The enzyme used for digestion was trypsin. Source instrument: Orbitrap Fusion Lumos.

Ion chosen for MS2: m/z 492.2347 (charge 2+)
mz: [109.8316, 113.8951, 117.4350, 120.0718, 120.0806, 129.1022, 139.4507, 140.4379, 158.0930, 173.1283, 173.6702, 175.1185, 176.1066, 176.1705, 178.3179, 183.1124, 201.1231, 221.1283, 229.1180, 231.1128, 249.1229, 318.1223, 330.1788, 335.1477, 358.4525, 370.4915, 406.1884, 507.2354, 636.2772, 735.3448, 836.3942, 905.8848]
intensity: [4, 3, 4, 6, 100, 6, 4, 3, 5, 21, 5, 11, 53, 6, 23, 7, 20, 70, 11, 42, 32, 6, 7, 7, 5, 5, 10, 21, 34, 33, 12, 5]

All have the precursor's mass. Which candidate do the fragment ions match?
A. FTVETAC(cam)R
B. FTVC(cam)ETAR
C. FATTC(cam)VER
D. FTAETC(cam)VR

The answer is A.

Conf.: 99%
Labelled peaks: {"175.1185": "y1 +R", "335.1477": "y2 +C(cam)", "406.1884": "y3 +A", "507.2354": "y4 +T", "636.2772": "y5 +E", "735.3448": "y6 +V", "836.3942": "y7 +T", "249.1229": "b2 +FT", "158.0930": "y1-17", "318.1223": "y2-17", "231.1128": "b2-18", "330.1788": "b3-18", "221.1283": "a2", "173.1283": "TV-28 internal", "183.1124": "TV-18 internal", "201.1231": "TV internal", "229.1180": "VE internal", "120.0806": "imm. F"}